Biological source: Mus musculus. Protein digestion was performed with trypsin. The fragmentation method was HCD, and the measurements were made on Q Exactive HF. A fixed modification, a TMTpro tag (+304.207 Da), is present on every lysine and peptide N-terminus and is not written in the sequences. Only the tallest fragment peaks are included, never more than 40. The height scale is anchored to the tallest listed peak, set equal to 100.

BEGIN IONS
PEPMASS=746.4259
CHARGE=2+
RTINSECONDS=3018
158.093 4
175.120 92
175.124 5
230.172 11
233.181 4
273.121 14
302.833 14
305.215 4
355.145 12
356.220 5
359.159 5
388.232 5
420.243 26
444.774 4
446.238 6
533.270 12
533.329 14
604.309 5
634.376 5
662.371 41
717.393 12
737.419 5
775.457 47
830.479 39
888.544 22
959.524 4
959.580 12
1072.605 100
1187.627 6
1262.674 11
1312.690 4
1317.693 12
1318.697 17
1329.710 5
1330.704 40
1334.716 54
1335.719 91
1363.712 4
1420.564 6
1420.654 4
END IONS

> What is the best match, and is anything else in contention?
DLELLASGVDR (confident)

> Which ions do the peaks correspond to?
y1-NH3 = 158.093, y1 = 175.120, y2-NH3 = 273.121, cleaved tag = 305.215, internal-LEL = 356.220, internal-SGVD = 359.159, b1 = 420.243, y4 = 446.238, y5 = 533.270, b2 = 533.329, y6 = 604.309, a3 = 634.376, b3 = 662.371, y7 = 717.393, prec-H2O(2+) = 737.419, b4 = 775.457, y8 = 830.479, b5 = 888.544, y9 = 959.524, b6 = 959.580, y10 = 1072.605

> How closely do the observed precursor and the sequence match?
Calculation gives m/z 746.4205, hence an error of +7.2 ppm.